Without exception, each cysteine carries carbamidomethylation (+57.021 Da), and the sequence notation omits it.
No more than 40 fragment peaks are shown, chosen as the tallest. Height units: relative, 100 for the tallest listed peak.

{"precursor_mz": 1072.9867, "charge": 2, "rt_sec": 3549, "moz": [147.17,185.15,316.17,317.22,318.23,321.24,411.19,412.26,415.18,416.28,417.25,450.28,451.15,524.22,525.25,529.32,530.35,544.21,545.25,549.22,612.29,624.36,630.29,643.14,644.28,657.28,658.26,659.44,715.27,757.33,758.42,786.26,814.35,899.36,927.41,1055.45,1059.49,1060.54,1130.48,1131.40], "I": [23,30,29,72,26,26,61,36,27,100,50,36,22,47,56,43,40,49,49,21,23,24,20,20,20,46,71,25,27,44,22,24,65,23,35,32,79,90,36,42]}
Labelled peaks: 147.17 = y1 +K; 1059.49 = y10; 1130.48 = y11 +A; 630.29 = y5-H2O; 899.36 = b8-NH3; 185.15 = a2; 415.18 = a4
Matches:
1) LVDDDDNEVAPGEAGELCVK (about even, 60%)

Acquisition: This one is from Salmonella phage SPN3US. Sample conditions: material: cells; medium: M9CA medium with glucose. Protease: trypsin. Tandem mass spectra were obtained on Orbitrap Fusion Lumos. Fragment m/z values are accurate only to about 0.5.